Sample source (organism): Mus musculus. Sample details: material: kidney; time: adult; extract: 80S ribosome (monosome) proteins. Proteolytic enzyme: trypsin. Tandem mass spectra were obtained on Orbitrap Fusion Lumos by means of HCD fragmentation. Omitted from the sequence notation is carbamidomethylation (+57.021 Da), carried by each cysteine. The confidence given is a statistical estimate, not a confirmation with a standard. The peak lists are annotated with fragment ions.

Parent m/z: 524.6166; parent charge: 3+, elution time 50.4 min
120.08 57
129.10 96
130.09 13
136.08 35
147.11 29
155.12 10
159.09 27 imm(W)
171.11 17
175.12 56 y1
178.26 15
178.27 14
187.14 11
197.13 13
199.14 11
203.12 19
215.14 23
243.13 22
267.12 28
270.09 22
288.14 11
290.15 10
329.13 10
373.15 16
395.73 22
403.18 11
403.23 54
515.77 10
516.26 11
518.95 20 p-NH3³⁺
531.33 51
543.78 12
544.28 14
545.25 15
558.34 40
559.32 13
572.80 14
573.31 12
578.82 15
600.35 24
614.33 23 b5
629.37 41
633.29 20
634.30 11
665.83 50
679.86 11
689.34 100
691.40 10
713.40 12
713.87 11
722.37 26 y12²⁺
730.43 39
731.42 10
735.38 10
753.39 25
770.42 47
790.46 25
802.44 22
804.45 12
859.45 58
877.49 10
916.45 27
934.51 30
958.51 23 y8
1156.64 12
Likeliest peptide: KWIADLPSMQLNR (prob. 90%)
Theoretical neutral mass: 1570.8290 Da
Mass error: -0.6 ppm
Intensity explained: 11%
Bond coverage: 3 of 12
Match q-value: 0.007
Protein: Dedicator of cytokinesis protein 8 (Dock8, Q8C147)
Taxon: Mus musculus
Observed mass: 1570.828 Da
Probably co-isolated: LGFTAGVINR, 2+, precursor 524.30. Ions: b2 (171.11); y5 (558.34); y6 (629.37); y8 (877.49); y9 (934.51)